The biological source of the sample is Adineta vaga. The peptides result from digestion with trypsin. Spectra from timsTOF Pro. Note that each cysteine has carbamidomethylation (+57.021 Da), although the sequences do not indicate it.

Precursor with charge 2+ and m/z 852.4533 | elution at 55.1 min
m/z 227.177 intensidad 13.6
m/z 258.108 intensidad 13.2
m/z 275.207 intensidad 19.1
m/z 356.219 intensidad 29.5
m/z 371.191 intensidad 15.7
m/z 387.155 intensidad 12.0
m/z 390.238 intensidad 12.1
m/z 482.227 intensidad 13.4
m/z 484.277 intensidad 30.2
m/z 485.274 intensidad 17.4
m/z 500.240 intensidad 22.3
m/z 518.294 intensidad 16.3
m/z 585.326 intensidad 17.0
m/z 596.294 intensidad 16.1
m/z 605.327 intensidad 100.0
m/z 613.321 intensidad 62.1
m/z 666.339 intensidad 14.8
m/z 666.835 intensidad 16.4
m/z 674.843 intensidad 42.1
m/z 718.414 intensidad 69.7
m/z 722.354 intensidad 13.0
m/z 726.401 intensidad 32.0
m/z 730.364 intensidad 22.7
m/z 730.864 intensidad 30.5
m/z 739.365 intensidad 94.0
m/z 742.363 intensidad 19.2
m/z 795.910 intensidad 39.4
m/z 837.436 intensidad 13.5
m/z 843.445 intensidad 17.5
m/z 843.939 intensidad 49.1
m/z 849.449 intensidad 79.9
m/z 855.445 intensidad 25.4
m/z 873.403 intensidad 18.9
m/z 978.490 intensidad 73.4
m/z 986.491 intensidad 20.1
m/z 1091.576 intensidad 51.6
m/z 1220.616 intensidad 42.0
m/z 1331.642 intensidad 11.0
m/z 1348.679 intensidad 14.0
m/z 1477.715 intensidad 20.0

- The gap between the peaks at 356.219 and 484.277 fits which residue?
  The observed gap, 128.058, agrees with the residue mass of glutamine (Q), 128.059.

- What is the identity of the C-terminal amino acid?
  That is lysine (K).

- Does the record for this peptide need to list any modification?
  No, none.

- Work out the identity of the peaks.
  275.207 -> y2+, 390.238 -> y3+, 518.294 -> y4+, 605.327 -> y5+, 718.414 -> y6+, 849.449 -> y7+, 978.490 -> y8+, 1091.576 -> y9+, 1220.616 -> y10+, 1348.679 -> y11+, 674.843 -> y11++, 1477.715 -> y12+, 739.365 -> y12++, 795.910 -> y13++, 227.177 -> b2+, 356.219 -> b3+, 484.277 -> b4+, 613.321 -> b5+, 726.401 -> b6+, 855.445 -> b7+, 986.491 -> b8+, 1331.642 -> y11-NH3+, 666.339 -> y11-NH3++, 730.364 -> y12-H2O++, 730.864 -> y12-NH3++, 596.294 -> b5-NH3+, 837.436 -> b7-H2O+, 585.326 -> a5+, 843.445 -> precursor-H2O++, 843.939 -> precursor-NH3++, 258.108 -> int(EQ), 371.191 -> int(IEQ), 387.155 -> int(EQE), 500.240 -> int(IEQE)

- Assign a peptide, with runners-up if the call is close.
  LIEQELEMISQDKK - confident, 99%

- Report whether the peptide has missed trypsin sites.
  1 (after K13).